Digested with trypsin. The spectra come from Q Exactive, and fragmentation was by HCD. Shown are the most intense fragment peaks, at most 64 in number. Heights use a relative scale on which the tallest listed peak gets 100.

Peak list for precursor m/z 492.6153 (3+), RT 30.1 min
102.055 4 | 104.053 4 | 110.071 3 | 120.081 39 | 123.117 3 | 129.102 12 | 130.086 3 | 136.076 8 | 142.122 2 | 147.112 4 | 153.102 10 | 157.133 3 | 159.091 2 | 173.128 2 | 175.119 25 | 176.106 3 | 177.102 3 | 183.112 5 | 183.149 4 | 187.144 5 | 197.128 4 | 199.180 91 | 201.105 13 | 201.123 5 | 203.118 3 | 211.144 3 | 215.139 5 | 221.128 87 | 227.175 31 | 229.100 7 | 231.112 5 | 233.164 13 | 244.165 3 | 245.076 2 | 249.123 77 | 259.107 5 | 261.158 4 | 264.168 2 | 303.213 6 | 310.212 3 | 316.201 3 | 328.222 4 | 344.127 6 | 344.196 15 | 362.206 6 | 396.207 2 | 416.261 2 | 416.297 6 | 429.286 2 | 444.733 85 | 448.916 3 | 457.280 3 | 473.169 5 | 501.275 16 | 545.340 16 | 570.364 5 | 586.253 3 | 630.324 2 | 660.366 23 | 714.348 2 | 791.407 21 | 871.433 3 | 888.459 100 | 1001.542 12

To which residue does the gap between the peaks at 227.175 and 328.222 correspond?
The gap is 101.047, which matches threonine (T), residue mass 101.048.

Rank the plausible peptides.
LLTFLPMDEIKR, very high, 99%

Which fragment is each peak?
y7: 888.459
a2: 199.180
internal TF-CO: 221.128
y7^2+: 444.733
internal TF: 249.123
immonium F: 120.081
b2: 227.175
y1: 175.119
y5: 660.366
y6: 791.407
y4: 545.340
y8^2+: 501.275
internal LTF-H2O: 344.196
internal FL-CO: 233.164
internal PM-CO: 201.105
y8: 1001.542
internal PM: 229.100
internal LTF: 362.206
y3: 416.297
y2: 303.213
internal PMD: 344.127
internal LT: 215.139
internal TF-H2O: 231.112
internal LT-CO: 187.144
b5-H2O: 570.364
internal PMDE: 473.169
internal LT-H2O: 197.128
internal FL: 261.158
b3: 328.222
immonium E: 102.055
internal LP-CO: 183.149
immonium M: 104.053
internal LP: 211.144
b4-H2O: 457.280
b3-H2O: 310.212
internal PMDEI: 586.253
y7-NH3: 871.433
y6^2+: 396.207
y4-H2O^2+: 264.168
internal DE: 245.076
internal PMDEIK: 714.348